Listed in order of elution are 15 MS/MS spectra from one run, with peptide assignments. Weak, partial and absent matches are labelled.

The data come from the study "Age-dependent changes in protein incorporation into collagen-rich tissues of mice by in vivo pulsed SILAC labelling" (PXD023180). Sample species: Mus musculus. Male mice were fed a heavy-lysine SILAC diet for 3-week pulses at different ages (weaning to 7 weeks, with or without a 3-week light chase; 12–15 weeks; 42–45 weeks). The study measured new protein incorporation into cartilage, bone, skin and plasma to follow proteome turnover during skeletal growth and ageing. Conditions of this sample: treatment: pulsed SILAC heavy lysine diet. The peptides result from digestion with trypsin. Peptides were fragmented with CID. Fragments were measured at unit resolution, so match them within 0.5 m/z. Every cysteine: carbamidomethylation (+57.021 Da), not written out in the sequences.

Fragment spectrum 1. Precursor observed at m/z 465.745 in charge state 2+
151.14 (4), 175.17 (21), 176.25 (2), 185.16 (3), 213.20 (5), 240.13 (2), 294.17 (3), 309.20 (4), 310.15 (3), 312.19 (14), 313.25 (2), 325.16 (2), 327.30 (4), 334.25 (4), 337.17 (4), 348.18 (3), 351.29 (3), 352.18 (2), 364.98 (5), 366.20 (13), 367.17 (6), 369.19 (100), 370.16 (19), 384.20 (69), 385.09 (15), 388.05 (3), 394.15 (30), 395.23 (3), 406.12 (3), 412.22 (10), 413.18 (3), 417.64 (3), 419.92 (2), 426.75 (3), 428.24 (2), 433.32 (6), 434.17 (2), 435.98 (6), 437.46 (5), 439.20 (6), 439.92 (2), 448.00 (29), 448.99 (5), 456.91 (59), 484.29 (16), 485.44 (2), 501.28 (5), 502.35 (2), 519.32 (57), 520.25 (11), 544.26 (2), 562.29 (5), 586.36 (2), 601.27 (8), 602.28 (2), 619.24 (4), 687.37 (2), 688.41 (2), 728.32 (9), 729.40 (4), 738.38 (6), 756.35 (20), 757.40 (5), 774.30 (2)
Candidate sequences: none found

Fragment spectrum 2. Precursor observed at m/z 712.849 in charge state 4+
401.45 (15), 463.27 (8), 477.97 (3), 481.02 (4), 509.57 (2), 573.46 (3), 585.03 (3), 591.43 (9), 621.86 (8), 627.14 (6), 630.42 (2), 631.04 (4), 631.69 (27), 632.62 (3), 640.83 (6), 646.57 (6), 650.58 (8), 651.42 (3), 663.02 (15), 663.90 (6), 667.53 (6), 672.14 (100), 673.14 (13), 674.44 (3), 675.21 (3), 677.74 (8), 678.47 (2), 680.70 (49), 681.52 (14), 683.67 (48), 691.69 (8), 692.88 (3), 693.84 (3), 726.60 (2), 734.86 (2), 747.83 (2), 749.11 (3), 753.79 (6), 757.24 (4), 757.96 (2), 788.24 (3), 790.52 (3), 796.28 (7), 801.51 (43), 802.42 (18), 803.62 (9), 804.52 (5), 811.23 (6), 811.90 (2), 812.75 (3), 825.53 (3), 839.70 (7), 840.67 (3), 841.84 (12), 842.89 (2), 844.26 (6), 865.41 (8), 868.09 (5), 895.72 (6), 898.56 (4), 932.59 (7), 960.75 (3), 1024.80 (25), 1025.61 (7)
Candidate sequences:
1) GRPQGPSQDSSRQPQAGQGQPLQSGSGR - 0.90
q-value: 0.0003
Peaks accounted for:
463.27,y5+
591.43,y6+ +Q
801.51,y8+ +PL
401.45,y8++
1024.80,b20++
683.67,b20+++
802.42,y8+ isotope

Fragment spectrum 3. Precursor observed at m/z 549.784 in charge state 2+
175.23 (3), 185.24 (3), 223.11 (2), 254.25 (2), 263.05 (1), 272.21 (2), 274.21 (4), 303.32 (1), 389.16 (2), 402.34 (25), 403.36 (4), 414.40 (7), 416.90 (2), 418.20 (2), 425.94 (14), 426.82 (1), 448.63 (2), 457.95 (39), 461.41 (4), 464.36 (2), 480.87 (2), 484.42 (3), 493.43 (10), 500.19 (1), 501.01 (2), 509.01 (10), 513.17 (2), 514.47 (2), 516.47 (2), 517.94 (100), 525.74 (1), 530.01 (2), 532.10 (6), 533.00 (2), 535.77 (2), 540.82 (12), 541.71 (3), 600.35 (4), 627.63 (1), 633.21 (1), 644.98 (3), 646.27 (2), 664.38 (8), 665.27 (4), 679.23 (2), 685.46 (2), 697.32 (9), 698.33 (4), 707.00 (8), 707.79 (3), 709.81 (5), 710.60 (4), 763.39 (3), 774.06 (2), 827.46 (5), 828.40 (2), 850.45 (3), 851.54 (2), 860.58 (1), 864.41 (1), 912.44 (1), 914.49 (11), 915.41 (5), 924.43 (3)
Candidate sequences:
1) LASYM(+15.99)DKVR - 0.99
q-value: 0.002
Peaks accounted for:
175.23,y1+ +R
274.21,y2+ +V
402.34,y3+ +K
664.38,y5+ +M(+15.99)D
827.46,y6+ +Y
414.40,y6++
914.49,y7+ +S
457.95,y7++
493.43,y8++ +A
185.24,b2+ +LA
272.21,b3+ +S
697.32,b6+ +YM(+15.99)D
924.43,b8+ +KV
254.25,b3-H2O+
540.82,parent-H2O++
403.36,y3+ isotope
665.27,y5+ isotope
698.33,b6+ isotope
828.40,y6+ isotope
915.41,y7+ isotope

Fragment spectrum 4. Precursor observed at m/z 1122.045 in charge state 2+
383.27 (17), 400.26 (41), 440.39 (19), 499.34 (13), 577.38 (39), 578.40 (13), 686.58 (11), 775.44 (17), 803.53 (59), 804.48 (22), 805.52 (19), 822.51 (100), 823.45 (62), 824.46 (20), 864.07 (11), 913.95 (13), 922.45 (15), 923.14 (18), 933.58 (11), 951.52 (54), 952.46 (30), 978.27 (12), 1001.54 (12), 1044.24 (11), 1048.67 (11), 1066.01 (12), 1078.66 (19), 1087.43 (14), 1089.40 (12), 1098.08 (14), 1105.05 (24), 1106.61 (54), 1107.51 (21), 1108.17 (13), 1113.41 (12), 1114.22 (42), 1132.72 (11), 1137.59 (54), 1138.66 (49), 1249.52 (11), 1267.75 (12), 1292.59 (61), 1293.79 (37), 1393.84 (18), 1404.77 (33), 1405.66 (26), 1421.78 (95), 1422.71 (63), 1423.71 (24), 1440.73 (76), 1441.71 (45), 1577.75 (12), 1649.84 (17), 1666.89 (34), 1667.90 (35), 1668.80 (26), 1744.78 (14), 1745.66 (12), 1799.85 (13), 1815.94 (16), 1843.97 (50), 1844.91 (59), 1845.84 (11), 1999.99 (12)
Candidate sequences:
1) RSPVHPESSEGEEHSVVPQR - 0.99
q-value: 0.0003
Peaks accounted for:
400.26,y3+ +PQR
499.34,y4+ +V
822.51,y7+ +HSV
951.52,y8+ +E
1137.59,y10+ +GE
1440.73,y13+ +SSE
1666.89,y15+ +PE
1999.99,y18+ +PVH
1044.24,y19++ +S
440.39,b4+
577.38,b5+ +H
803.53,b7+ +PE
1106.61,b10+ +SSE
1292.59,b12+ +GE
1421.78,b13+ +E
1744.78,b16+ +HSV
1843.97,b17+ +V
922.45,b17++
383.27,y3-NH3+
933.58,y8-H2O+
1649.84,y15-NH3+
775.44,a7+
1815.94,a17+
1113.41,parent-H2O++
578.40,b5+ isotope
823.45,y7+ isotope
952.46,y8+ isotope
1107.51,b10+ isotope
1422.71,b13+ isotope
1441.71,y13+ isotope
1667.90,y15+ isotope
1745.66,b16+ isotope
1844.91,b17+ isotope

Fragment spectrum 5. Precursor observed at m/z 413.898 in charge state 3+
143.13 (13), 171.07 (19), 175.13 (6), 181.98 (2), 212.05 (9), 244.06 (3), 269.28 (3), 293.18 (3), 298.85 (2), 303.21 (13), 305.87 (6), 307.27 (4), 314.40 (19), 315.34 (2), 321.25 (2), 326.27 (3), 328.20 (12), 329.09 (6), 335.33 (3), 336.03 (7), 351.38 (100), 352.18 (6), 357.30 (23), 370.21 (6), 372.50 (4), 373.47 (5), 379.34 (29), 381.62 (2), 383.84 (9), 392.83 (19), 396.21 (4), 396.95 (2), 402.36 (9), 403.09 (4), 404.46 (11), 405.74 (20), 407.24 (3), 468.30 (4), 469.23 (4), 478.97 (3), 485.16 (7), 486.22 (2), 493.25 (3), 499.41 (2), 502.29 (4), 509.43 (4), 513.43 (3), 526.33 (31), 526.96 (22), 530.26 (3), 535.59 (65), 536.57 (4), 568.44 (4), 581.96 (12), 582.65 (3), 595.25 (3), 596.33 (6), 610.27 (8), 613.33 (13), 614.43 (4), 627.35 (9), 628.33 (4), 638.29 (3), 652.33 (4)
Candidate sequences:
1) KLQDQPNIQR - 0.90
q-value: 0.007
Peaks accounted for:
175.13,y1+ +R
303.21,y2+ +Q
530.26,y4+ +NI
627.35,y5+ +P
314.40,y5++
370.21,b3+ +KLQ
613.33,b5+ +DQ
614.43,b5+ isotope
628.33,y5+ isotope

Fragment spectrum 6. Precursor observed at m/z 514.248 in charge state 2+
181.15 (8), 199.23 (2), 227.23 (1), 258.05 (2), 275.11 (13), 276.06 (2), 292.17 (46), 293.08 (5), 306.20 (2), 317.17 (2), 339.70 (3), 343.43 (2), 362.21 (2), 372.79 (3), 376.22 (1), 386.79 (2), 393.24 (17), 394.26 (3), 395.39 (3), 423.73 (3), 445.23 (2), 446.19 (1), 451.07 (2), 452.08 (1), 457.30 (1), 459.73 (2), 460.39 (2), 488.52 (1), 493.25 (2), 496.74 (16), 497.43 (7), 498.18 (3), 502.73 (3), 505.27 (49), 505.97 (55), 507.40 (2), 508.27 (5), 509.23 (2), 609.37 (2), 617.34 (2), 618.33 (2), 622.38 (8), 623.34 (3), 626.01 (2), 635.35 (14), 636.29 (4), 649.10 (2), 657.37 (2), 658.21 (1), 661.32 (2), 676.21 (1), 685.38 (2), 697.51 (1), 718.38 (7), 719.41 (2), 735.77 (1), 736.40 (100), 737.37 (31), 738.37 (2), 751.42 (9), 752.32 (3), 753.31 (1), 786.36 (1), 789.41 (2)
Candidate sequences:
1) YQTELSMR - 0.99
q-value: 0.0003
Peaks accounted for:
306.20,y2+ +MR
736.40,y6+
292.17,b2+ +YQ
718.38,y6-H2O+
275.11,b2-NH3+
393.24,y3+ or b3+
635.35,y5+ or b5+
505.27,parent-H2O++
737.37,y6+ isotope

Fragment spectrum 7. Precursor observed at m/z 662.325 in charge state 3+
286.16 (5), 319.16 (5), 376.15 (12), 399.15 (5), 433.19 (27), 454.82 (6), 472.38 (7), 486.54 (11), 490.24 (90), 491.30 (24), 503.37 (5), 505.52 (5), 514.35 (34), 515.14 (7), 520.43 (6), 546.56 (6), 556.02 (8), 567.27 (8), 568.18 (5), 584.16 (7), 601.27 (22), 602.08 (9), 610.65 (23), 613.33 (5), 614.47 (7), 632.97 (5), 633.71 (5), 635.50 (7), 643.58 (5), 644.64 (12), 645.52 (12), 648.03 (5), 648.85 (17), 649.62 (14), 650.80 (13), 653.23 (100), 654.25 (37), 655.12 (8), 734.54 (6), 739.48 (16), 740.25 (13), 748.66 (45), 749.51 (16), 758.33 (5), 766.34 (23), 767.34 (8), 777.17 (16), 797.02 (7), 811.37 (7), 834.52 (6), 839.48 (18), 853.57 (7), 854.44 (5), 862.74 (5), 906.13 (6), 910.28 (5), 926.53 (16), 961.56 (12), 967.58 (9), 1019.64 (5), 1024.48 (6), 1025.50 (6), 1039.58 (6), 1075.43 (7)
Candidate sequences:
1) GASLRAGGGSFGGGSLYGGGGSR - 0.99
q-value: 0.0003
Peaks accounted for:
319.16,y3+ +GSR
376.15,y4+ +G
433.19,y5+ +G
490.24,y6+ +G
653.23,y7+ +Y
766.34,y8+ +L
967.58,y11+ +GGS
1024.48,y12+ +G
613.33,b7+
961.56,b11+
1075.43,b13+ +GG
567.27,b14++ +G
610.65,b15++ +S
748.66,b17++ +LY
777.17,b18++ +G
906.13,b22++
601.27,b15-H2O++
739.48,b17-H2O++
491.30,y6+ isotope
654.25,y7+ isotope
767.34,y8+ isotope

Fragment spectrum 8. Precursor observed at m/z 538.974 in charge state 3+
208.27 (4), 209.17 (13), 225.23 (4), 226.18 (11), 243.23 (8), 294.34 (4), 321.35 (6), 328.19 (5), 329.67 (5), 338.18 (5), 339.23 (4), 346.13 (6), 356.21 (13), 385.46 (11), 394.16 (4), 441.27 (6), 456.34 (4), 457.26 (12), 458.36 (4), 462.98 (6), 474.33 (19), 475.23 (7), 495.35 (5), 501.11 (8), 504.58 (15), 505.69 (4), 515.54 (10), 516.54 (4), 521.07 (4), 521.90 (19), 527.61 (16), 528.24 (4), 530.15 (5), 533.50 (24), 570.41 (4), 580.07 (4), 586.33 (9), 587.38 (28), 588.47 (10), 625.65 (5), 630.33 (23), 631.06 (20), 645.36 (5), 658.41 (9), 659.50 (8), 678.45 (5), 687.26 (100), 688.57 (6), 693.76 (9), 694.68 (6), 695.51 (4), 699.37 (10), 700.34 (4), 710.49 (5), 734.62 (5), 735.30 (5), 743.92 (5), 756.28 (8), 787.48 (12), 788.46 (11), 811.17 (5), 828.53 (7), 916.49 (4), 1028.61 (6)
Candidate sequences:
1) NKLTELEEALQKAK - 0.99
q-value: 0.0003
Peaks accounted for:
474.33,y4+
587.38,y5+ +L
658.41,y6+ +A
329.67,y6++
787.48,y7+ +E
394.16,y7++
916.49,y8+ +E
515.54,y9++ +L
630.33,y11++ +TE
687.26,y12++ +L
243.23,b2+ +NK
356.21,b3+ +L
457.26,b4+ +T
586.33,b5+ +E
828.53,b7+ +LE
1028.61,b9+ +EA
385.46,y7-H2O++
226.18,b2-NH3+
699.37,b6+ or b12++
458.36,b4+ isotope
475.23,y4+ isotope
588.47,y5+ isotope

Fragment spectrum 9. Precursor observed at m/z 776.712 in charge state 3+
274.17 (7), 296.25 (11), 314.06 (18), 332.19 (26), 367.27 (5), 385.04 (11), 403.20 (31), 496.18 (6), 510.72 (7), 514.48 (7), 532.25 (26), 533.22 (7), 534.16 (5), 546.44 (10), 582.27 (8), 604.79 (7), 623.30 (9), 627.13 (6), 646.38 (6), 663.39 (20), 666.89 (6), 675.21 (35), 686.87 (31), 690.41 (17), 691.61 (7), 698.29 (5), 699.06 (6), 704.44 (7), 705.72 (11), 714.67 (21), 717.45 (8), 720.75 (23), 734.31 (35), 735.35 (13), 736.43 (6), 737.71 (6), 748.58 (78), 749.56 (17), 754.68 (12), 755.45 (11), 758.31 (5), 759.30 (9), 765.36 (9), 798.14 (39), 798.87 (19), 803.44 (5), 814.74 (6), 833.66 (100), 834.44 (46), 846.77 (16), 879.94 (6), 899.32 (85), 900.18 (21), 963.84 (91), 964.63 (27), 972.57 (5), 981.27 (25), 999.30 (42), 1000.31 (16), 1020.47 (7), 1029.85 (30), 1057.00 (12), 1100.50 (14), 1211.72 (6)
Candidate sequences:
1) (+42.01)-SSDAEMAVFGEAAPYLRKSEK - 0.99
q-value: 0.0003
Peaks accounted for:
546.44,y9++
675.21,y12++ +GEA
748.58,y13++ +F
798.14,y14++ +V
833.66,y15++ +A
899.32,y16++ +M
963.84,y17++ +E
999.30,y18++ +A
1057.00,y19++ +D
1100.50,y20++ +S
332.19,b3+ +(+42.01)-SSD
403.20,b4+ +A
532.25,b5+ +E
663.39,b6+ +M
734.31,b7+ +A
314.06,b3-H2O+
533.22,b5+ isotope
735.35,b7+ isotope

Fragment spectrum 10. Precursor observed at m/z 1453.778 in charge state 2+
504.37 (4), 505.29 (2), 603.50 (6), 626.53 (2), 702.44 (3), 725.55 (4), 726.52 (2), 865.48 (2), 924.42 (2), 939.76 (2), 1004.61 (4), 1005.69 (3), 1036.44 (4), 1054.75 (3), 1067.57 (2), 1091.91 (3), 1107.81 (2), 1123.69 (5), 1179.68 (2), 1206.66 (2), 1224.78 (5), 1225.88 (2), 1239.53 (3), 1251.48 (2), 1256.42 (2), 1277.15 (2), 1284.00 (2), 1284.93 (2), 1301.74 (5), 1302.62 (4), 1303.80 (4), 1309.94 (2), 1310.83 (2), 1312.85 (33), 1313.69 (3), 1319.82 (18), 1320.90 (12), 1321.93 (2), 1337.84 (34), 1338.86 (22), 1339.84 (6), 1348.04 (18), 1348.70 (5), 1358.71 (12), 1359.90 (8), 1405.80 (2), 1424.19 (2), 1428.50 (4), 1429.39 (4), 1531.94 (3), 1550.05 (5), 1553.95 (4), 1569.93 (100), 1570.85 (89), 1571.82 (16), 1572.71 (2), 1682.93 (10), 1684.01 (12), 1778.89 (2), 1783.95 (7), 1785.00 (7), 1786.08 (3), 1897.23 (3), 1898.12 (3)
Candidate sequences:
1) VIAPGSSLPTSLTIPNPQETSNVVVTER - 0.90
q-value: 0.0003
Peaks accounted for:
504.37,y4+
603.50,y5+ +V
702.44,y6+ +V
1004.61,y9+ +TSN
1358.71,y12+ +PQE
1569.93,y14+ +PN
1682.93,y15+ +I
1783.95,y16+ +T
1348.04,y26++
725.55,b8+
1123.69,b12+
1224.78,b13+ +T
1337.84,b14+ +I
1206.66,b13-H2O+
1319.82,b14-H2O+
1531.94,b16-NH3+
726.52,b8+ isotope
1005.69,y9+ isotope
1225.88,b13+ isotope
1320.90,b14-H2O+ isotope
1338.86,b14+ isotope
1359.90,y12+ isotope
1570.85,y14+ isotope
1684.01,y15+ isotope
1785.00,y16+ isotope

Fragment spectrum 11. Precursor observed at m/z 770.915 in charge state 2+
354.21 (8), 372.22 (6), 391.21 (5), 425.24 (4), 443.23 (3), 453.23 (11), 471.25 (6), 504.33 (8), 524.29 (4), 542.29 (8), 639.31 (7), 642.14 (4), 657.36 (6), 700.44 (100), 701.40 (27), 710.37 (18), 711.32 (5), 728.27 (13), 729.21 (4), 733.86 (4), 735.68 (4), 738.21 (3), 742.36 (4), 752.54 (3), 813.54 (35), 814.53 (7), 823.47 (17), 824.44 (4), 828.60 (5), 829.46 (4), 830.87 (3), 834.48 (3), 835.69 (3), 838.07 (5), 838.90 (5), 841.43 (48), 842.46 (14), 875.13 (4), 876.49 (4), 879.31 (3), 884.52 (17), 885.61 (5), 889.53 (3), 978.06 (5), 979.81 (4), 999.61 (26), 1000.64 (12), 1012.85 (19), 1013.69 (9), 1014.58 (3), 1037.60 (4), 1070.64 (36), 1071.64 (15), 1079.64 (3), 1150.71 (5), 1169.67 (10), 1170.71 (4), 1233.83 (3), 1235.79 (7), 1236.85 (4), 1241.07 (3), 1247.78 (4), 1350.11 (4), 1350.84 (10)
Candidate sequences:
1) EELVADALPVLTDR - 0.99
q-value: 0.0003
Peaks accounted for:
391.21,y3+ +TDR
504.33,y4+ +L
700.44,y6+ +PV
813.54,y7+ +L
884.52,y8+ +A
999.61,y9+ +D
1070.64,y10+ +A
1169.67,y11+ +V
372.22,b3+ +EEL
471.25,b4+ +V
542.29,b5+ +A
657.36,b6+ +D
728.27,b7+ +A
841.43,b8+ +L
1037.60,b10+ +PV
1150.71,b11+ +L
354.21,b3-H2O+
453.23,b4-H2O+
524.29,b5-H2O+
639.31,b6-H2O+
710.37,b7-H2O+
823.47,b8-H2O+
1233.83,b12-H2O+
701.40,y6+ isotope
711.32,b7-H2O+ isotope
729.21,b7+ isotope
814.53,y7+ isotope
824.44,b8-H2O+ isotope
842.46,b8+ isotope
885.61,y8+ isotope
1000.64,y9+ isotope
1071.64,y10+ isotope
1170.71,y11+ isotope

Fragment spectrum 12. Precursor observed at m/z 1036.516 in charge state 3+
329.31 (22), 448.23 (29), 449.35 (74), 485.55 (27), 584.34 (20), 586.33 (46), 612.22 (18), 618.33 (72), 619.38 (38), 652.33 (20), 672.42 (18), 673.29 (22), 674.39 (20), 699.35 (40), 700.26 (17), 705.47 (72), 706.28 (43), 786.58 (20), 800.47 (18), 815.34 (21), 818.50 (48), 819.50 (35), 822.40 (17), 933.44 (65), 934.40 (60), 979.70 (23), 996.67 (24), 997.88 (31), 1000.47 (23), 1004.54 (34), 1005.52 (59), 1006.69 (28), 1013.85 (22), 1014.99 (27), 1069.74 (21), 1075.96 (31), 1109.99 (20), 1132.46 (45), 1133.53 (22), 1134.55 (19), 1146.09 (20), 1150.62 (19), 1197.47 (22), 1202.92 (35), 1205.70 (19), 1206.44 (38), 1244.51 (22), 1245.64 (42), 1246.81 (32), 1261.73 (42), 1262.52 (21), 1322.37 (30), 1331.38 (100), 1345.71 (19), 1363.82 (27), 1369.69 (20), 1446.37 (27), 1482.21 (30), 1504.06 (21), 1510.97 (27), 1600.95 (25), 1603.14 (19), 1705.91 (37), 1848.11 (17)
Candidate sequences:
1) LEEDVLPEM(+15.99)GIKEVFTEQADLSGITEAK - 0.90
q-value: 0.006
Peaks accounted for:
448.23,y4+
618.33,y6+ +GI
705.47,y7+ +S
818.50,y8+ +L
1004.54,y10+ +AD
1132.46,y11+ +Q
586.33,b5+
699.35,b6+ +L
1245.64,b22++
1345.71,y13-NH3+
979.70,b17-H2O++
933.44,y9+ or y17++
1261.73,y12+ or y23++
619.38,y6+ isotope
700.26,b6+ isotope
706.28,y7+ isotope
1133.53,y11+ isotope

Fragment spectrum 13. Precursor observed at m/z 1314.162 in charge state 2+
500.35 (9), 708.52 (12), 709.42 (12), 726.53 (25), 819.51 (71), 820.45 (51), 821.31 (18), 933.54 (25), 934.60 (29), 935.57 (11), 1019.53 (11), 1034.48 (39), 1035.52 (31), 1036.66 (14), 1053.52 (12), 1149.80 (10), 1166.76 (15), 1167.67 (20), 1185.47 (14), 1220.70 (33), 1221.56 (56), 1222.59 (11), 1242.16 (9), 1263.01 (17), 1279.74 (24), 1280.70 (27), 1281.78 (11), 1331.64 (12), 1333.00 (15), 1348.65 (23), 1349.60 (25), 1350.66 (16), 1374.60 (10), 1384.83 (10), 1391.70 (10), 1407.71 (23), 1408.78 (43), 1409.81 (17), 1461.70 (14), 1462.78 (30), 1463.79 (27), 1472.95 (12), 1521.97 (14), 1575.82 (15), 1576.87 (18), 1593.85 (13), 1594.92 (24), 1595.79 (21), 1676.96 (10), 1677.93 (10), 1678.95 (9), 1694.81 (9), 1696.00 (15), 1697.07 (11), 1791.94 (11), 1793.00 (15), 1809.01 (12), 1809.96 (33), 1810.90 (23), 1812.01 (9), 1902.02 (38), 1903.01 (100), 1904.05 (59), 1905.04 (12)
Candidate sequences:
1) IEQQLNPETLLQWTNPSTMANAK - 0.90
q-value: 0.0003
Peaks accounted for:
819.51,y8+
933.54,y9+ +N
1034.48,y10+ +T
1220.70,y11+ +W
1348.65,y12+ +Q
1461.70,y13+ +L
1902.02,y17+
726.53,b6+
1053.52,b9+ +PET
1166.76,b10+ +L
1279.74,b11+ +L
1407.71,b12+ +Q
1593.85,b13+ +W
1694.81,b14+ +T
1809.01,b15+ +N
1331.64,y12-NH3+
708.52,b6-H2O+
709.42,b6-NH3+
934.60,b8-H2O+
1149.80,b10-NH3+
1575.82,b13-H2O+
1576.87,b13-NH3+
1676.96,b14-H2O+
1791.94,b15-NH3+
1035.52,y10+ isotope
1793.00,b15-NH3+ isotope

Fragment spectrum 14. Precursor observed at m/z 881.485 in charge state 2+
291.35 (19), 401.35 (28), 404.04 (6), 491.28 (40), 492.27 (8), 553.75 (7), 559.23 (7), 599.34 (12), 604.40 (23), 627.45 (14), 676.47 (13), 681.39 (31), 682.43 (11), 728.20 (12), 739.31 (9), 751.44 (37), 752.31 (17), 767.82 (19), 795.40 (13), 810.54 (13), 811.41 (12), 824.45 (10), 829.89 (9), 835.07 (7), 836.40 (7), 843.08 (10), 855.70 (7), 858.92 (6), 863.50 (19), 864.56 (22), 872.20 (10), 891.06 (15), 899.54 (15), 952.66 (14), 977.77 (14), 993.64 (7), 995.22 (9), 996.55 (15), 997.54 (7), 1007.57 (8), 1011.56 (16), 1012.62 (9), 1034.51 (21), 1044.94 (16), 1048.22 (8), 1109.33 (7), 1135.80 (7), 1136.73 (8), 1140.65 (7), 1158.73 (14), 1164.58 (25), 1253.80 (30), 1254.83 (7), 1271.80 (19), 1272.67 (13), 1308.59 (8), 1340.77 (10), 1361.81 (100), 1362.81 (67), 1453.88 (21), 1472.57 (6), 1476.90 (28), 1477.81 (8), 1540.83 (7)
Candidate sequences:
1) ATIDPETGLLFLSLSKG - 0.99
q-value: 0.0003
Peaks accounted for:
291.35,y3+ +SKG
491.28,y5+ +SL
604.40,y6+ +L
751.44,y7+ +F
864.56,y8+ +L
977.77,y9+ +L
1034.51,y10+ +G
1135.80,y11+ +T
1361.81,y13+ +PE
681.39,y13++
1476.90,y14+ +D
739.31,y14++
795.40,y15++ +I
401.35,b4+
627.45,b6+ +PE
728.20,b7+ +T
1011.56,b10+ +GLL
1158.73,b11+ +F
1271.80,b12+ +L
993.64,b10-H2O+
1140.65,b11-H2O+
1253.80,b12-H2O+
1340.77,b13-H2O+
1453.88,b14-H2O+
1540.83,b15-H2O+
599.34,a6+
492.27,y5+ isotope
752.31,y7+ isotope
1012.62,b10+ isotope
1254.83,b12-H2O+ isotope
1272.67,b12+ isotope
1362.81,y13+ isotope
1477.81,y14+ isotope

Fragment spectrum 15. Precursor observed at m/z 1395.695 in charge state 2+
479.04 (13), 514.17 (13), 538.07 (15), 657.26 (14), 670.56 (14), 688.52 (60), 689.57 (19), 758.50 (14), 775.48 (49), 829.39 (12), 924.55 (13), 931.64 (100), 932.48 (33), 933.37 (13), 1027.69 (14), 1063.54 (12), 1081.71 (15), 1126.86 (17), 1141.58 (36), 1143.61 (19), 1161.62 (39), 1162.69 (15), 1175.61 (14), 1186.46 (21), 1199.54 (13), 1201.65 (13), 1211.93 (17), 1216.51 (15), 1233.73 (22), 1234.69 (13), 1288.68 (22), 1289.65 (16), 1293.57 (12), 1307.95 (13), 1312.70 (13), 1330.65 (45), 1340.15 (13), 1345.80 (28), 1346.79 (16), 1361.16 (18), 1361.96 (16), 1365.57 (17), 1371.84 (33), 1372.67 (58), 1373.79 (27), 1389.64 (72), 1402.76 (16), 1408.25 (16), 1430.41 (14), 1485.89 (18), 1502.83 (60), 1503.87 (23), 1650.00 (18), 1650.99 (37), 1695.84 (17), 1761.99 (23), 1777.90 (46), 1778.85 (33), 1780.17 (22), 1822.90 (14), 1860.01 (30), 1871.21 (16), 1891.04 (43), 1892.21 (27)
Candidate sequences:
1) APGPVDAYEIQFIPMTEGVSPPFTAR - 0.90
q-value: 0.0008
Peaks accounted for:
688.52,y6+
775.48,y7+ +S
931.64,y9+ +GV
1161.62,y11+ +TE
1389.64,y13+ +PM
1502.83,y14+ +I
1650.00,y15+ +F
1777.90,y16+ +Q
1891.04,y17+ +I
1141.58,b11+
1288.68,b12+ +F
1860.01,b17+
758.50,y7-NH3+
1143.61,y11-H2O+
1372.67,y13-NH3+
1485.89,y14-NH3+
689.57,y6+ isotope
932.48,y9+ isotope
1162.69,y11+ isotope
1289.65,b12+ isotope
1373.79,y13-NH3+ isotope
1503.87,y14+ isotope
1778.85,y16+ isotope
1892.21,y17+ isotope